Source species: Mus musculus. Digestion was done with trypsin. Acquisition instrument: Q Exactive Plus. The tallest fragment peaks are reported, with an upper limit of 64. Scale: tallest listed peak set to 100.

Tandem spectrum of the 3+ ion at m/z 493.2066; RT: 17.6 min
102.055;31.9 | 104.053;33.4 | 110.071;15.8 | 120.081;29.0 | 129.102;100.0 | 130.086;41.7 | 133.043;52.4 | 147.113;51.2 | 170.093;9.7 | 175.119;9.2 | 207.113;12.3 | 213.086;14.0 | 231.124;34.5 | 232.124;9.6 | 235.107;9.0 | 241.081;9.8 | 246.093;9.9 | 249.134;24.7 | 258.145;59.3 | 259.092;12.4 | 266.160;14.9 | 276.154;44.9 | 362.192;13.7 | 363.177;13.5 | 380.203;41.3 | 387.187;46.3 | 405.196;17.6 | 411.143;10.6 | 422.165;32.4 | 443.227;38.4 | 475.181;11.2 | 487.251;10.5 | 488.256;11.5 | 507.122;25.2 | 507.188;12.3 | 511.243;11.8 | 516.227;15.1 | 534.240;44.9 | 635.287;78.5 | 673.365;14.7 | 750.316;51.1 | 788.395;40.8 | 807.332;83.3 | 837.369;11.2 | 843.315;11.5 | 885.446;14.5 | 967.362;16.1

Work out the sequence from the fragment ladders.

Neutral precursor mass: 1476.598 Da, from m/z 493.2066 at charge 3+.

y-ion ladder, read starting at the C-terminus, from H2O plus a proton (19.018):
y1 147.113: +128.095 = K
y2 276.154: +129.041 = E
y3 405.196: +129.042 = E
y4 534.240: +129.044 = E
y5 635.287: +101.047 = T
y6 750.316: +115.029 = D
y7 807.332: +57.016 = G
y8 967.362: +160.030 = C(+57.02)
From the last y ion to the whole peptide (MH+): 510.24 = a gap that this step does not resolve

b ladder (N-terminus first), start = proton (1.007):
b2 266.160: +265.153 = a gap that fits H + K (order open)
b3 380.203: +114.043 = N
b4 511.243: +131.040 = M
b(n) 843.315: +332.072 = a gap that this step does not resolve

From these steps alone: [gap 265.153]NMC(+57.02)GDTEEEK.

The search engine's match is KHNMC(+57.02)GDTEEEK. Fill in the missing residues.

265.153 Da is KH, whose residues add up to 265.154.
Calculated mass 1476.597 Da; observed 1476.598 Da.

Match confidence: 99%
Interpreted peaks:
* 147.113 = y1
* 276.154 = y2
* 405.196 = y3
* 534.240 = y4
* 635.287 = y5
* 750.316 = y6
* 807.332 = y7
* 967.362 = y8
* 266.160 = b2
* 380.203 = b3
* 511.243 = b4
* 843.315 = b7
* 422.165 = b7²⁺
* 129.102 = y1-H2O
* 130.086 = y1-NH3
* 258.145 = y2-H2O
* 387.187 = y3-H2O
* 516.227 = y4-H2O
* 475.181 = y8-H2O²⁺
* 249.134 = b2-NH3
* 362.192 = b3-H2O
* 363.177 = b3-NH3
* 241.081 = internal EE-H2O
* 259.092 = internal EE
* 102.055 = imm. E
* 104.053 = imm. M
* 110.071 = imm. H
* 133.043 = imm. C(cam)